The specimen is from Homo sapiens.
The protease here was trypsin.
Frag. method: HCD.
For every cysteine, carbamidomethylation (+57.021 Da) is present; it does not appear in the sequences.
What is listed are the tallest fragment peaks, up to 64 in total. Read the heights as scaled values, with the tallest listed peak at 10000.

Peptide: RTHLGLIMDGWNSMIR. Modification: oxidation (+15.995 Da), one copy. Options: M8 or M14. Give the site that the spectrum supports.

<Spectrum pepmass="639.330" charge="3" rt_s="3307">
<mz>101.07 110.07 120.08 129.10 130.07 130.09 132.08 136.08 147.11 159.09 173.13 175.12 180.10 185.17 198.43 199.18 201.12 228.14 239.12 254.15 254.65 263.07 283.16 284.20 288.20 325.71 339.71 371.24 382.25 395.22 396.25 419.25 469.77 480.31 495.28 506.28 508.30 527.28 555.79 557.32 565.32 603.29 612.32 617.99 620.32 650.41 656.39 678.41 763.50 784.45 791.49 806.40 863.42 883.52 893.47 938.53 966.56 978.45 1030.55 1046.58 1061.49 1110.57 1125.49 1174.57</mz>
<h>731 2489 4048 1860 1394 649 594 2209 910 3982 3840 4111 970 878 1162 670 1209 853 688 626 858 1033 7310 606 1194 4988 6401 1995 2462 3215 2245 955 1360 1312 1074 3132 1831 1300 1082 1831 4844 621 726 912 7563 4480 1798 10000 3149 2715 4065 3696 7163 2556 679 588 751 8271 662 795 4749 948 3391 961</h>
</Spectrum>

It is on M8, making the peptide RTHLGLIM(ox)DGWNSMIR. Supporting ion data: y5 at 620.32, y7 at 863.42 and y8 at 978.45. Fit: M8, not M14.

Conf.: very strong
Ion assignments: 175.12 [y1 +R] | 288.20 [y2 +I] | 419.25 [y3 +M] | 506.28 [y4 +S] | 620.32 [y5 +N] | 806.40 [y6 +W] | 863.42 [y7 +G] | 978.45 [y8 +D] | 1125.49 [y9 +M(ox)] | 395.22 [b3 +RTH] | 508.30 [b4 +L] | 254.65 [b4(2+)] | 565.32 [b5 +G] | 283.16 [b5(2+)] | 678.41 [b6 +L] | 339.71 [b6(2+)] | 791.49 [b7 +I] | 396.25 [b7(2+)] | 938.53 [b8 +M(ox)] | 469.77 [b8(2+)] | 527.28 [b9(2+) +D] | 1110.57 [b10 +G] | 555.79 [b10(2+)] | 603.29 [y5-NH3] | 1061.49 [y9-CH4SO] | 1174.57 [y10-CH4SO] | 1046.58 [b10-CH4SO] | 480.31 [a4] | 650.41 [a6] | 763.50 [a7] | 617.99 [prec-CH4SO(3+)] | 239.12 [internal-TH] | 263.07 [internal-M(ox)D] | 284.20 [internal-LGL] | 110.07 [imm H] | 159.09 [imm W]
Probable second peptide in the scan: FTM(ox)VQVWPVR/2 at m/z 639.84, with 371.24 [y3] | 557.32 [y4] | 656.39 [y5] | 784.45 [y6] | 883.52 [y7] | 1030.55 [y8]